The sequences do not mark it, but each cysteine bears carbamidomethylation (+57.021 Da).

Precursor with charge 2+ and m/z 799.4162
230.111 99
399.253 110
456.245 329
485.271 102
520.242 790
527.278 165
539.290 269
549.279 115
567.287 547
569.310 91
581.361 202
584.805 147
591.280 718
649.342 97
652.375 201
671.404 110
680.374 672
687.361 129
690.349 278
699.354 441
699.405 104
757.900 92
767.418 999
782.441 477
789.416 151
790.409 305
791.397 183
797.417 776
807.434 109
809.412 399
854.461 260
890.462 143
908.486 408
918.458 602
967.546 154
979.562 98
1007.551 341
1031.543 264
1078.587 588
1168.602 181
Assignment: SITQHIEVVAPM[Oxidation]EK
Est. probability: 99%
Calculated mass: 1596.8181 Da
Precursor error: -0.2 ppm
Bonds covered: 8 of 13
Observed mass: 1596.818 Da
Assignments:
230.111 99 internal TQ
399.253 110 unassigned
456.245 329 y4-CH4SO
485.271 102 unassigned
520.242 790 y4
527.278 165 y5-CH4SO
539.290 269 a5
549.279 115 b5-H2O
567.287 547 b5
569.310 91 unassigned
581.361 202 unassigned
584.805 147 y10^2
591.280 718 y5
649.342 97 unassigned
652.375 201 a6
671.404 110 unassigned
680.374 672 b6
687.361 129 unassigned
690.349 278 y6
699.354 441 y12^2
699.405 104 unassigned
757.900 92 unassigned
767.418 999 p-CH4SO^2
782.441 477 unassigned
789.416 151 y7
790.409 305 p-H2O^2
791.397 183 b7-H2O
797.417 776 unassigned
807.434 109 unassigned
809.412 399 b7
854.461 260 y8-CH4SO
890.462 143 unassigned
908.486 408 b8
918.458 602 y8
967.546 154 y9-CH4SO
979.562 98 a9
1007.551 341 b9
1031.543 264 y9
1078.587 588 b10
1168.602 181 y10

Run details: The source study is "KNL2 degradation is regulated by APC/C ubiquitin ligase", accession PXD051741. organism=Arabidopsis thaliana. Enzyme: trypsin. Acquisition was done on maXis.